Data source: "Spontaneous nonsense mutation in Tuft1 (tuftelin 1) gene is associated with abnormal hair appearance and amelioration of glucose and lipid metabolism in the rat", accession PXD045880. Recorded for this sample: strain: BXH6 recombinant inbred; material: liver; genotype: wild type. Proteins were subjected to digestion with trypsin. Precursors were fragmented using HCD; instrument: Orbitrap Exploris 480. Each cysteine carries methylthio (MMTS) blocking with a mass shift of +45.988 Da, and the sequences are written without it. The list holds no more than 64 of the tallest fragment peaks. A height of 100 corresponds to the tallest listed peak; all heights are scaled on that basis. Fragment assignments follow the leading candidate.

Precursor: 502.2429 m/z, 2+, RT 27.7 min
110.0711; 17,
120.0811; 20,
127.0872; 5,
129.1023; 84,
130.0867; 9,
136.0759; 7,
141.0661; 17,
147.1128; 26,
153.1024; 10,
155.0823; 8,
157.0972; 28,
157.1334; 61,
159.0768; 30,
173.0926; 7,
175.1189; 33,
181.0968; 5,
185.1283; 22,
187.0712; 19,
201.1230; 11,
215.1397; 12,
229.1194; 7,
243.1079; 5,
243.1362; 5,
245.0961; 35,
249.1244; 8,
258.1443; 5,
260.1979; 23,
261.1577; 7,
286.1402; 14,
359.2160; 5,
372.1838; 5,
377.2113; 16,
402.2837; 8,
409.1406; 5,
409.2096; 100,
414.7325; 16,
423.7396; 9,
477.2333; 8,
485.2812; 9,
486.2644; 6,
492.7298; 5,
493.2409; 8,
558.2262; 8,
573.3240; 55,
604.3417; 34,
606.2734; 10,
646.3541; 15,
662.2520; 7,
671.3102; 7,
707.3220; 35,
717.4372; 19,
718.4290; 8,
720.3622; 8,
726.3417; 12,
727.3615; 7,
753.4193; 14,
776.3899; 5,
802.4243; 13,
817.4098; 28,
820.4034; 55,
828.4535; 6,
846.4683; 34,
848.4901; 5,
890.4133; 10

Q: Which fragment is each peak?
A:
147.1128,y1 +K
260.1979,y2 +L
573.3240,y5 +PSE
720.3622,y6 +M[Oxidation]
817.4098,y7 +P
409.2096,y7++
187.0712,b2 +GE
129.1023,y1-H2O
130.0867,y1-NH3
377.2113,y7-CH4SO++
159.0768,a2
493.2409,p-H2O++
558.2262,int(PM[Oxidation]PSE)
671.3102,int(PM[Oxidation]PSEL)

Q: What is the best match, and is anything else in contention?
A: GEPM[Oxidation]PSELK
Reliability: almost certain
Probable co-eluting peptide: AILTESENK, 2+, precursor 502.77. Ions: b2 185.1283, y2 261.1577, y4 477.2333, y5 606.2734, y6 707.3220, y7 820.4034